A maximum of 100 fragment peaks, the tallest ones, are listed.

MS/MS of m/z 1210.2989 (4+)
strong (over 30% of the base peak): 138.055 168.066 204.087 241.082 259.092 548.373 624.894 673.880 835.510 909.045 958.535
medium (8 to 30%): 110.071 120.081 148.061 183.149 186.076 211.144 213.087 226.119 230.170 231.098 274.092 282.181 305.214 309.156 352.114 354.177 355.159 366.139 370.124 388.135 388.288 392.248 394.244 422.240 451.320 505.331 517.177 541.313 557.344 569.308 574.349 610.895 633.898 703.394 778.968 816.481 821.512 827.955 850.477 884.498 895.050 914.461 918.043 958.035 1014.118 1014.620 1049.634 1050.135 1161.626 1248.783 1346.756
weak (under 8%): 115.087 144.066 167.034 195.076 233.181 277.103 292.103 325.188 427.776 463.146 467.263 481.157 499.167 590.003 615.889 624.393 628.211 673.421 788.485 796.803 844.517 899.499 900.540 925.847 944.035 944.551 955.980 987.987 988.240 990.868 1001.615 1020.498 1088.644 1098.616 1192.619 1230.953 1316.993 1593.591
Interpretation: [TMTpro]-SIS[Phospho]EIK[TMTpro]PPNLFPLAPQEITHC[Carbamidomethyl]HDEDDDEEEEEEEE
Estimated confidence: fairly confident
Other contenders: none found
PTMs: a TMTpro tag on the N-terminus, phosphorylation on S3, a TMTpro tag on K6 and carbamidomethylation on C21
Mass error: +1.1 ppm
Matched intensity: 50%
Protein's organism: Homo sapiens
Observed mass: 4837.166 Da
Marked peaks: y1 (148.061), y2 (277.103), b1 (392.248), b2 (505.331), b5 (914.461), b6 (1346.756), b6^2 (673.880), b9^2 (827.955), b10^2 (884.498), b11^2 (958.035), b14^2 (1098.616), y2-18 (259.092), y3-18 (388.135), y4-18 (517.177), b3-98 (574.349), b4-98 (703.394), b5-98 (816.481), b6-98 (1248.783), b6-98^2 (624.894), b7-98^2 (673.421), b9-98^2 (778.968), b10-98^2 (835.510), b11-98^2 (909.045), b13-98^2 (1014.118), b14-98^2 (1049.634), int PLA (282.181), int PPN (309.156), int PNL (325.188), int PQE (355.159), int PPNL (422.240), int PPNLF (569.308), immonium H (110.071), immonium F (120.081), intact tag (305.214), b11^2 13C (958.535), b13-98^2 13C (1014.620), b14-98^2 13C (1050.135)

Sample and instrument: The sample originates from Homo sapiens. Proteins were cut into peptides with trypsin. Precursors were fragmented using HCD; instrument: Orbitrap Exploris 480.